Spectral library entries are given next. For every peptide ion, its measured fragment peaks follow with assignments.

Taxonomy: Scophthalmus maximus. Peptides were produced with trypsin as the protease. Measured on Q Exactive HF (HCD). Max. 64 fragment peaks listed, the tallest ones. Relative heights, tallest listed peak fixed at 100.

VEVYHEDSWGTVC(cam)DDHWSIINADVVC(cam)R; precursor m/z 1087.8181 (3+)
110.072,39 imm(H)
120.870,28
120.907,40
120.944,28
146.237,20
180.368,21
201.124,27 a2
225.973,69
229.119,48 b2
328.188,53 b3
342.198,21
441.146,25
533.286,50 y4
628.313,46 b5
648.307,26 y5
735.377,38 y12²⁺
757.364,44 b6
792.890,38 y13²⁺
833.385,41 y7
863.427,24
872.366,32 b7
924.404,53
925.067,80
930.408,28 y15²⁺
946.482,70 y8
951.899,42
965.399,46 b16²⁺
965.874,38
979.098,29
980.489,29
1004.518,26
1012.107,51
1044.948,29
1045.436,28
1055.458,33
1058.445,37 b17²⁺
1058.965,33 y18²⁺
1059.497,69
1059.978,47
1073.124,28
1079.567,37
1081.820,49 p-H2O³⁺
1082.799,44
1093.445,26
1102.448,28
1146.588,100 y10
1150.494,29
1158.529,34
1196.021,33
1196.549,28
1253.552,65
1317.573,71 y22²⁺
1332.658,53 y11
1365.571,27
1386.108,37 y23²⁺
1386.609,78 y23²⁺+i
1387.088,37
Match confidence: 99%

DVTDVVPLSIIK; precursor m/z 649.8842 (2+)
110.072,30
120.081,90
129.102,27 y1-H2O
130.086,16 y1-NH3
136.076,37
147.113,34 y1
159.092,21
160.112,12
169.134,30
173.128,56
175.119,52
183.149,28
187.108,97 a2
197.128,18
201.124,36
211.144,17
215.102,45 b2
217.081,16
217.133,37
244.166,21
245.129,55
249.159,22
277.155,14
288.202,19
316.150,34 b3
344.197,20
375.235,18
431.176,24 b4
473.238,15
474.243,23
530.244,15 b5
546.282,18
548.355,22
557.319,16
575.291,23
575.794,58
605.304,15
616.259,18
616.594,14
640.319,32
640.843,26
646.364,17
660.312,14
670.450,100 y6
752.377,17
753.375,18
769.517,57 y7
793.437,32
823.409,23
824.416,38
868.582,23 y8
908.432,19
923.904,14
952.464,26
953.462,54
954.453,54
956.495,30
972.547,20
983.609,24 y9
1021.502,13
1052.530,29
1053.529,35
1084.669,40 y10
1100.558,63
Match confidence: 99%

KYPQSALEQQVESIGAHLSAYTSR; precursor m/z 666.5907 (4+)
110.072,9 imm(H)
120.081,11
129.066,8 int(GA)
129.102,46
136.076,16 imm(Y)
175.119,9 y1
200.139,7
201.124,8 int(SI)
226.119,7 int(PQ)
229.118,8 int(VE)
237.122,17
240.098,20 int(EQ-H2O)
257.126,8 int(QQ)
258.108,8 int(EQ)
292.165,8 b2
459.243,8 b8²⁺
467.743,17 y8²⁺
497.270,8 int(PQSAL)
514.253,7
517.276,8 b4
523.272,14 b9²⁺
531.772,28 y10²⁺
534.273,8
576.962,12
577.291,15
587.299,10 b10²⁺
588.311,19 y11²⁺
597.293,9 y5
604.312,9 b5
626.316,10 int(PQSALE)
631.828,49 y12²⁺
657.328,6 b6-H2O
658.331,8 b6-NH3
660.332,10
675.347,25 b6
684.328,32 y6
685.340,11
687.346,26 y19³⁺
696.349,100 y13²⁺
737.380,6 y14-NH3²⁺
745.883,67 y14²⁺
754.372,7
771.394,6 b7-NH3
788.429,34 b7
792.412,7 b14-H2O²⁺
797.415,27 y7
800.905,8 y15-H2O²⁺
801.402,28 b14²⁺
809.915,16 y15²⁺
856.429,7 b16-H2O²⁺
865.426,15 b16²⁺
866.955,18
873.948,7 y16²⁺
882.428,7
900.454,6 b8-NH3
912.938,7
917.476,37 b8
920.938,7
934.482,27 y8
1029.513,7
1045.535,16 b9
1062.533,26 y10
1063.553,19
1173.595,10 b10
Match confidence: 99%

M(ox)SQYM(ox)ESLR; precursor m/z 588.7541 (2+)
129.066,12
129.102,28
133.043,10
143.081,13
147.112,17
159.076,10
171.076,11 b2-CH4SO
173.129,9
175.119,38 y1
198.087,9
201.123,47
207.080,36 a2
215.138,9
216.098,11
218.150,9
229.118,23
235.075,35 b2
243.134,16
244.093,13
275.173,9
288.203,13 y2
299.136,13 b3-CH4SO
326.146,14
346.209,25
355.125,10
363.133,34 b3
375.235,31 y3
461.273,9
462.715,17 y7-H2O²⁺
483.199,11
504.278,42 y4
506.232,14 y8-H2O²⁺
547.751,15
548.249,16
556.755,25 p-CH4SO²⁺
571.313,18
579.300,15
579.769,13
580.245,12 p-NH3²⁺
611.293,9
620.300,24
646.815,9
651.312,59 y5
661.352,11
704.325,12
719.367,51
750.377,56 y6-CH4SO
759.352,16
759.844,21
762.401,36
768.345,10
814.376,100 y6
832.454,23
833.434,12
861.413,10
878.438,28 y7-CH4SO
891.441,30
925.412,18 y7-NH3
942.436,46 y7
965.471,20 y8-CH4SO
1004.523,20
1029.469,35 y8
1039.452,22
1221.582,10
Match confidence: 99%

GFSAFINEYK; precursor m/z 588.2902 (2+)
110.071,13
120.081,96 imm(F)
129.102,19 y1-H2O
130.087,9 y1-NH3
131.081,13 int(SA-CO)
136.076,29 imm(Y)
143.118,12
147.113,23 y1
159.077,7 int(SA)
159.092,6
165.055,10
171.113,18
173.129,6
175.119,12
177.102,100 a2
182.081,31
185.166,10
187.144,6
199.182,7
201.124,6
202.083,8
205.097,31 b2
207.113,5
213.160,6
215.139,13
225.973,9
227.176,5
243.135,6
244.092,5 int(NE)
253.120,10
274.119,25 b3-H2O
277.120,5
292.128,12 b3
300.157,21
306.147,5 int(FSA)
310.177,15 y2
317.164,7
345.157,12 b4-H2O
357.180,8 int(INE)
421.210,6 y3-H2O
439.227,8
467.258,9
477.240,5 y8-H2O²⁺
482.248,7
504.250,5
553.260,28 y4
571.302,5
579.299,6
579.803,7
648.270,6
662.319,6
666.348,31 y5
707.350,10
764.369,57
787.446,5
813.413,52 y6
877.455,17
884.451,26 y7
900.525,6
948.501,8
963.472,5
971.482,60 y8
1006.510,6
1063.512,13
Match confidence: 99%

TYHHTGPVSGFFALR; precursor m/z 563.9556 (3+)
110.071,37 imm(H)
120.081,60 imm(F)
129.102,29
130.087,11
136.076,36 imm(Y)
143.118,9
147.113,17
159.092,9
169.134,12
175.119,64 y1
183.150,22
193.097,14
200.141,11
201.124,9
204.135,11
211.145,19
213.085,13
225.961,10
229.119,8
237.123,38 a2
261.162,9
287.134,8
305.162,13
349.156,14 b6²⁺
359.242,19 y3
388.677,17 b7-H2O²⁺
397.683,21 b7²⁺
433.218,42
447.218,12 b8²⁺
478.266,11
490.730,14 b9²⁺
506.308,41 y4
510.241,14 b10-H2O²⁺
519.249,17 b10²⁺
546.311,11
547.285,17
579.291,10
618.336,19
641.292,8
646.352,8
653.375,22 y5
673.345,9
676.343,9
679.302,13 b6-H2O
697.301,32 b6
698.317,16
704.386,8
704.877,9
708.346,9
710.399,41 y6
730.863,13
731.362,15
739.395,13
797.431,100 y7
874.405,9
875.448,10
893.447,10
896.501,13 y8
915.405,15
928.328,12
975.448,15
1030.436,11
1092.585,9
1093.593,9
Match confidence: 99%